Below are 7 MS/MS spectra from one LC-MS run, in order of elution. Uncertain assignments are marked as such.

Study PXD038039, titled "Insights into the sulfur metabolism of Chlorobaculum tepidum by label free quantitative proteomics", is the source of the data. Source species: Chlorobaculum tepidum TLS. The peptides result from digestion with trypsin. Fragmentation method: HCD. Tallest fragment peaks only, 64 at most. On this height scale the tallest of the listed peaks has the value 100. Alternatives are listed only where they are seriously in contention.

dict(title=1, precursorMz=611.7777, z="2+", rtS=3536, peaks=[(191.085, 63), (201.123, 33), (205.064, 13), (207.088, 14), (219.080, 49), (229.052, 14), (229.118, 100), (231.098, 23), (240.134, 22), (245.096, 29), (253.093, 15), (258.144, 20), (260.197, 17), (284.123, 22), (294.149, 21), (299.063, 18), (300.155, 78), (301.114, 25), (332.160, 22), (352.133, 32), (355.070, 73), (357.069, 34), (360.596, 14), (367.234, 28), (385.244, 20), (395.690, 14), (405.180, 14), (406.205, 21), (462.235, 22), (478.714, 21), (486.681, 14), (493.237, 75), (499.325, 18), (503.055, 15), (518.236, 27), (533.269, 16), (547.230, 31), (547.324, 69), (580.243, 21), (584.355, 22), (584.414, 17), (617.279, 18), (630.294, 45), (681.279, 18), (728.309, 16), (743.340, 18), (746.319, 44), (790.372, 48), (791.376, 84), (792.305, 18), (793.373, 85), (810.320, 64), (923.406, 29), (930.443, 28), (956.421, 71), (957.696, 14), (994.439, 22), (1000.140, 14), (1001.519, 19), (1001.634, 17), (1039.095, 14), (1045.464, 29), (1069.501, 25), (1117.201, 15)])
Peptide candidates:
* LDAIEEEEM(ox)K | very strong
Annotation: 229.118 -> b2 | 300.155 -> b3 | 810.320 -> y6 | 746.319 -> y6-CH4SO | 201.123 -> a2 | 1045.464 -> y9-CH4SO | 923.406 -> y7 | 930.443 -> y8-CH4SO | 994.439 -> y8 | 294.149 -> y2 | 792.305 -> y6-H2O | 617.279 -> y5-CH4SO | 681.279 -> y5 | 405.180 -> y3-H2O
Probable second peptide in the scan: M(ox)AEGQTEIYYHSGSSR, 3+, precursor 611.27. Ions: 219.080 -> b2 | 406.205 -> y4 | 493.237 -> y5 | 630.294 -> y6 | 956.421 -> y8 | 1069.501 -> y9

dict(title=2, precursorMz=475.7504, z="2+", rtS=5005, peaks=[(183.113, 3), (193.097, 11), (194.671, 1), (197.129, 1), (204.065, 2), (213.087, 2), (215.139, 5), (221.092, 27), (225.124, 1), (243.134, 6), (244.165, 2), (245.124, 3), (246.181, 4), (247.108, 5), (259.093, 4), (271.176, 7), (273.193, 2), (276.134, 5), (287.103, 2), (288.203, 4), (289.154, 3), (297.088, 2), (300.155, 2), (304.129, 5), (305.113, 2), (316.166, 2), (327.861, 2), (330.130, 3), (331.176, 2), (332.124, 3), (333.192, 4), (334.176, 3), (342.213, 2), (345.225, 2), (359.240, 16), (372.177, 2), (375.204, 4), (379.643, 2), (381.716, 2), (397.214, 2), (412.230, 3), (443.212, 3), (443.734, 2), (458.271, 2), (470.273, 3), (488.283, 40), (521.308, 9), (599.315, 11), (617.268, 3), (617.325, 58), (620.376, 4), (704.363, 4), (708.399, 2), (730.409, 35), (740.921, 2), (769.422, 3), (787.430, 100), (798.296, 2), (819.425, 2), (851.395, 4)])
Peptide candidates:
* YGLEEAIR | very strong
Annotation: 787.430 -> y7 | 617.325 -> y5 | 488.283 -> y4 | 730.409 -> y6 | 221.092 -> b2 | 359.240 -> y3 | 599.315 -> y5-H2O | 193.097 -> a2 | 271.176 -> y2-NH3 | 243.134 -> int(LE) | 215.139 -> int(LE-CO) | 259.093 -> int(EE) | 288.203 -> y2 | 470.273 -> y4-H2O | 334.176 -> b3 | 769.422 -> y7-H2O | 330.130 -> int(EEA) | 443.212 -> int(LEEA) | 372.177 -> int(LEE) | 342.213 -> y3-NH3 | 300.155 -> int(GLE) | 316.166 -> b3-H2O | 225.124 -> int(LE-H2O)

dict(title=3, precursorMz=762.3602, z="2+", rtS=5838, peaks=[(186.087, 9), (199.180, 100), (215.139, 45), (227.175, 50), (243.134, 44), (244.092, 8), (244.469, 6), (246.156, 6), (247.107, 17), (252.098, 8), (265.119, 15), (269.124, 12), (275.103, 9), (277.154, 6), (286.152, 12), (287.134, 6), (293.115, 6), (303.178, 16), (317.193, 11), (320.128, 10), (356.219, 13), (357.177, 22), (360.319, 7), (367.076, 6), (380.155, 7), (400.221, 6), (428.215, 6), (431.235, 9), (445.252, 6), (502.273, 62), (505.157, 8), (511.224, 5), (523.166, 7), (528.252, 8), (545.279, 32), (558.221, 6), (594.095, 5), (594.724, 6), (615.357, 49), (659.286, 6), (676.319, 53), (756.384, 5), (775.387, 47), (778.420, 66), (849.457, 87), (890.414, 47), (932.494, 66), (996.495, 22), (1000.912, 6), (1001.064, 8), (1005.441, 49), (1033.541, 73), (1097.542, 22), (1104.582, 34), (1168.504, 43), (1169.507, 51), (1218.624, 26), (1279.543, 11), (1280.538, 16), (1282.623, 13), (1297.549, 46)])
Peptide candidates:
* LLEYDDVMNQQR | very strong
Annotation: 199.180 -> a2 | 676.319 -> y5 | 1169.507 -> y9 13C | 227.175 -> b2 | 1005.441 -> y8 | 775.387 -> y6 | 890.414 -> y7 | 1297.549 -> y10 | 1168.504 -> y9 | 545.279 -> y4 | 1280.538 -> y10-H2O 13C | 303.178 -> y2 | 356.219 -> b3 | 286.152 -> y2-NH3 | 1279.543 -> y10-H2O | 431.235 -> y3 | 528.252 -> y4-NH3 | 523.166 -> int(EYDD) | 659.286 -> y5-NH3
Probable second peptide in the scan: LENATM(ox)AYLGQAAR, 2+, precursor 762.87. Ions: 243.134 -> b2 | 246.156 -> y2 | 317.193 -> y3 | 357.177 -> b3 | 428.215 -> b4 | 445.252 -> y4 | 502.273 -> y5 | 615.357 -> y6 | 778.420 -> y7 | 849.457 -> y8 | 996.495 -> y9 | 1097.542 -> y10 | 1282.623 -> y12

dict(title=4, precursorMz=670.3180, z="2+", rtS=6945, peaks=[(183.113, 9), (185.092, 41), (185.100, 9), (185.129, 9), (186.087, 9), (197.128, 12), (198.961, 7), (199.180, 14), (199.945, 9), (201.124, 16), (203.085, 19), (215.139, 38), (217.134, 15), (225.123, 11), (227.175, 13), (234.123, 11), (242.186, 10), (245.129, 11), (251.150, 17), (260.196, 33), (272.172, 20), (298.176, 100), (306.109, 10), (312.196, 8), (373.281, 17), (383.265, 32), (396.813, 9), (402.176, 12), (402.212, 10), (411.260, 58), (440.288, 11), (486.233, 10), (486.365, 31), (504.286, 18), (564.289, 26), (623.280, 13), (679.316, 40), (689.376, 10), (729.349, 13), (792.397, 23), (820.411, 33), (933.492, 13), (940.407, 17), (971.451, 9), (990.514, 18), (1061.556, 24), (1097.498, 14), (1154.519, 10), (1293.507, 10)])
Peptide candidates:
* M(ox)MAGIMAAQPFR | weak
* MM(ox)AGIMAAQPFR | weak
Annotation for the first candidate: 820.411 -> y7 | 1061.556 -> y10 | 990.514 -> y9 | 933.492 -> y8 | 689.376 -> y6 | 402.212 -> y3-NH3

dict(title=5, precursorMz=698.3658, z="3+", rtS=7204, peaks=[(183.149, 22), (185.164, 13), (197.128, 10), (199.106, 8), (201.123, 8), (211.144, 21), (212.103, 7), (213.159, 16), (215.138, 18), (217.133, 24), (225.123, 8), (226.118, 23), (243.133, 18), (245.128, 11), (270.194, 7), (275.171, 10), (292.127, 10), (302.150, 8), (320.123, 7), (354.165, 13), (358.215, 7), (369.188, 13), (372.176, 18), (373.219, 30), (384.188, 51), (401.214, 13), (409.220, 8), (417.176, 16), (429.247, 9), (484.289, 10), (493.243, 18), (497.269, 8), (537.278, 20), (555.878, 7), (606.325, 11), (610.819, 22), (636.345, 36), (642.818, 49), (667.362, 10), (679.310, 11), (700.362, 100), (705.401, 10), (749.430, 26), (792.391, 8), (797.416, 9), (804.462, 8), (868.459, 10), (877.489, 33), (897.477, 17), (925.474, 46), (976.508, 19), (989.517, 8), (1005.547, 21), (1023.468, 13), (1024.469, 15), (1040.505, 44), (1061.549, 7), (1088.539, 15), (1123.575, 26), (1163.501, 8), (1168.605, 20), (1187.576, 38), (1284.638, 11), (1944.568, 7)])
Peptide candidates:
* RLVDTDPQYQQLVQYAR | very strong
Annotation: 700.362 -> b6 | 925.474 -> b8 | 636.345 -> y5 | 877.489 -> y7 | 749.430 -> y6 | 1005.547 -> y8 | 537.278 -> y4 | 1168.605 -> y9 | 897.477 -> a8 | 1088.539 -> b9 | 484.289 -> b4 | 797.416 -> b7 | 409.220 -> y3 | 270.194 -> b2
Probable second peptide in the scan: IPFGDYVIAM(ox)QK, 2+, precursor 699.36. Ions: 211.144 -> b2 | 275.171 -> y2 | 358.215 -> b3 | 493.243 -> y4 | 606.325 -> y5 | 705.401 -> y6 | 792.391 -> b7 | 868.459 -> y7 | 976.508 -> b9 | 1040.505 -> y9 | 1187.576 -> y10

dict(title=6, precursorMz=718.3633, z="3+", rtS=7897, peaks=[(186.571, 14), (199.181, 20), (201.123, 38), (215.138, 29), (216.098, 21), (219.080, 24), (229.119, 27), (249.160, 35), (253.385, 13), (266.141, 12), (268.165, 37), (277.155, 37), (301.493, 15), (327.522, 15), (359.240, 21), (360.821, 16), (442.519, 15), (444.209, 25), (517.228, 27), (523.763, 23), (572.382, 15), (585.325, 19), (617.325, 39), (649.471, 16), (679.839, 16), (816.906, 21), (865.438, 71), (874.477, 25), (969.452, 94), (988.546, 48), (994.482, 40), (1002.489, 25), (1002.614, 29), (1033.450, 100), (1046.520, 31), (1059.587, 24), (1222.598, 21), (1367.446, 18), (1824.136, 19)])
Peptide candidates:
* AM(ox)LKTEQIDLEFTEEAIR | strong
Annotation: 865.438 -> y7 | 994.482 -> y8 | 617.325 -> y5 | 268.165 -> b3-CH4SO | 1046.520 -> b9 | 219.080 -> b2 | 523.763 -> b9++ | 359.240 -> y3 | 1222.598 -> y10

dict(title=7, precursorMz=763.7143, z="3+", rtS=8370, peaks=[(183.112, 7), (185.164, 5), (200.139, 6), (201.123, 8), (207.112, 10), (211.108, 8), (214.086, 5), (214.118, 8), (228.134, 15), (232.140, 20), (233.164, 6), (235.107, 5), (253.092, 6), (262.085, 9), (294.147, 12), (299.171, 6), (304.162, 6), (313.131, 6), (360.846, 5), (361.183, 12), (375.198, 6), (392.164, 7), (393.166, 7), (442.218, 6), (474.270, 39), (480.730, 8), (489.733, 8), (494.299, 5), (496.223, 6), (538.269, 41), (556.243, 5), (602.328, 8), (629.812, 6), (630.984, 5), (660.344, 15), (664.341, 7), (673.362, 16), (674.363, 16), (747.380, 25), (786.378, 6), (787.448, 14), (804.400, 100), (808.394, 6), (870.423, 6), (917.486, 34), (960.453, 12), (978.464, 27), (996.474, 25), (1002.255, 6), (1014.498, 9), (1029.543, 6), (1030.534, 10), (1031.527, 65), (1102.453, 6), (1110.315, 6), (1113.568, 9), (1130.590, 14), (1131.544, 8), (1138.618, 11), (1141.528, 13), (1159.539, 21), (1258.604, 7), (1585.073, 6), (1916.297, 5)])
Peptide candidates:
* VQALHDSGSTYVNLGSWIEGR | very strong
Annotation: 804.400 -> y7 | 1031.527 -> y9 | 474.270 -> y4 | 917.486 -> y8 | 978.464 -> b10-H2O | 747.380 -> y6 | 996.474 -> b10 | 1159.539 -> b11 | 232.140 -> y2 | 660.344 -> y5 | 228.134 -> b2 | 1130.590 -> y10 | 1141.528 -> b11-H2O | 361.183 -> y3 | 1014.498 -> y9-NH3 | 1113.568 -> y10-NH3 | 489.733 -> b10-H2O++ | 214.118 -> int(VN) | 1131.544 -> a11 | 211.108 -> b2-NH3 | 1258.604 -> b12 | 664.341 -> b6 | 253.092 -> int(HD) | 808.394 -> b8 | 200.139 -> a2 | 299.171 -> b3 | 629.812 -> b12++